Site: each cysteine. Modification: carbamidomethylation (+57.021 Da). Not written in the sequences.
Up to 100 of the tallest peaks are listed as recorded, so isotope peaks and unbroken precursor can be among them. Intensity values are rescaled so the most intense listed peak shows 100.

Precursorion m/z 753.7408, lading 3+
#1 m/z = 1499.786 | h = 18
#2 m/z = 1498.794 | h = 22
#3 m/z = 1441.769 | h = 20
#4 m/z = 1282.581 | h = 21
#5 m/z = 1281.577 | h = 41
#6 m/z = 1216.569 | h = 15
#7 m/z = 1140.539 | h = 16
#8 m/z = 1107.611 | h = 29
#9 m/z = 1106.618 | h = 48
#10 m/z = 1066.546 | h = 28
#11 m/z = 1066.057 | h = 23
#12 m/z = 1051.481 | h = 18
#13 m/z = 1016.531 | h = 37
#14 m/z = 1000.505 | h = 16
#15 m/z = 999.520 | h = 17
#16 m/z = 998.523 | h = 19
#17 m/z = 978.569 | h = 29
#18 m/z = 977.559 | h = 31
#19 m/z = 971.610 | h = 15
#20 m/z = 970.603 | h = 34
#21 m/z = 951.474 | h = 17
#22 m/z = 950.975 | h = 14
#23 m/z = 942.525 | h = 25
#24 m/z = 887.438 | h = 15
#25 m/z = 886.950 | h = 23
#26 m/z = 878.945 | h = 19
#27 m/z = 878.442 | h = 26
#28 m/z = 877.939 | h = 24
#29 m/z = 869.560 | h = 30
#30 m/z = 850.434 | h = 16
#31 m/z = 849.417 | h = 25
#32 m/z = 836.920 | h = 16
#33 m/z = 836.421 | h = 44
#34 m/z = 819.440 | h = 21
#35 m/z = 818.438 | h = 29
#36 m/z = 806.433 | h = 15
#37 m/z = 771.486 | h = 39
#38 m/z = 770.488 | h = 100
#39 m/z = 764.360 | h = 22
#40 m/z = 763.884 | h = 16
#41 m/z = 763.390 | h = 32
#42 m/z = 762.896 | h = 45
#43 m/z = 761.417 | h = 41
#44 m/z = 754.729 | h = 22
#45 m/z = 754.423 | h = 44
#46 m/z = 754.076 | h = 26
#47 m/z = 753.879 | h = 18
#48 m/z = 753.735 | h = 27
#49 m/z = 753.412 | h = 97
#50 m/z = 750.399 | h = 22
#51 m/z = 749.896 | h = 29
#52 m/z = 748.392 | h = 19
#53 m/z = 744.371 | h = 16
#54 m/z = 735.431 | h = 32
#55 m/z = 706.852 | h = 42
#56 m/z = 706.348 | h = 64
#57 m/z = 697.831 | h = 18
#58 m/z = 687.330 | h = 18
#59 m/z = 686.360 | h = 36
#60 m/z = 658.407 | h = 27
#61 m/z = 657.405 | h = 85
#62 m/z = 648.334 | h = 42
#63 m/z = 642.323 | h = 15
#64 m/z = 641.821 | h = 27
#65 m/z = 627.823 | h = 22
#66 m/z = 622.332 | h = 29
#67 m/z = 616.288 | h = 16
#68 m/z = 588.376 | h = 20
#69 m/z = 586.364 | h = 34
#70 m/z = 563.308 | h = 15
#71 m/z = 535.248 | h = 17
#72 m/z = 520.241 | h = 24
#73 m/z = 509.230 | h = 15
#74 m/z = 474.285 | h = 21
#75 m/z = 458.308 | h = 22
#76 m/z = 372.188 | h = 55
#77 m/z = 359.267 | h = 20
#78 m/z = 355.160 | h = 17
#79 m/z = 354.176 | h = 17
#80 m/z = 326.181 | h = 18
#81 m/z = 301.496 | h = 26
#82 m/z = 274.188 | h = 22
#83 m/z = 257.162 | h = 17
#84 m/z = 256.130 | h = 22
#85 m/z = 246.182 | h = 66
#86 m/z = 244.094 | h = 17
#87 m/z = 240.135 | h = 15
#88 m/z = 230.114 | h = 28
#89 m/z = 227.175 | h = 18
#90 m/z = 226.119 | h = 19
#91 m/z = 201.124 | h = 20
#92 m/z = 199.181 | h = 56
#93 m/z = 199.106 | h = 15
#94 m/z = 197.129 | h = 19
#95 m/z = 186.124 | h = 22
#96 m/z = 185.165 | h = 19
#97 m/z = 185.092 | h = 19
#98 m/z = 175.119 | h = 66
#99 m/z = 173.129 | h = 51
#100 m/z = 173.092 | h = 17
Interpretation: KGADYLLGPTHEEIFTQLVK
Probability correct: 99%
Theoretical neutral mass: 2258.1947 Da; Error: +2.6 ppm; Matched intensity: 47%; Bond coverage: 17 of 19; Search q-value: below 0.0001
Marked peaks:
186.124	b2
240.135	b3-NH3
244.094	internal-GAD
246.182	y2
256.130	internal-GPT
257.162	b3
354.176	b4-H2O
355.160	b4-NH3
359.267	y3
372.188	b4
535.248	b5
588.376	y5
622.332	y10^2
641.821	b12^2
642.323	b12^2 M+1
648.334	b6
697.831	b13-NH3^2
706.348	b13^2
706.852	b13^2 M+1
735.431	y6
749.896	y13^2
750.399	y13^2 M+1
753.735	parent^3
754.076	parent^3 M+1
761.417	b7
762.896	b14^2
806.433	y14^2
818.438	b8
819.440	b8 M+1
836.421	b15^2
836.920	b15^2 M+1
877.939	b16-H2O^2
878.442	b16-H2O^2 M+1
878.945	b16-H2O^2 M+2
886.950	b16^2
950.975	b17^2
951.474	b17^2 M+1
977.559	y8
978.569	y8 M+1
998.523	b10-H2O
999.520	b10-H2O M+1
1016.531	b10
1066.057	y19^2
1106.618	y9
1107.611	y9 M+1
1441.769	y12
1498.794	y13
1499.786	y13 M+1

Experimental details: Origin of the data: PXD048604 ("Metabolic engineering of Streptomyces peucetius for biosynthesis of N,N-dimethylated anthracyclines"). Biological source: Streptomyces peucetius subsp. caesius. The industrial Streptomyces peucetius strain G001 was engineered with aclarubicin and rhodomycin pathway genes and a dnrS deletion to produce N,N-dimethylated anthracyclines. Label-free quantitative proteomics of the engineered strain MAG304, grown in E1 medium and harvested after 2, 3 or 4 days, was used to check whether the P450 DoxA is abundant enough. Proteins were proteolysed with trypsin. Acquisition details: instrument Q Exactive HF, fragmentation HCD.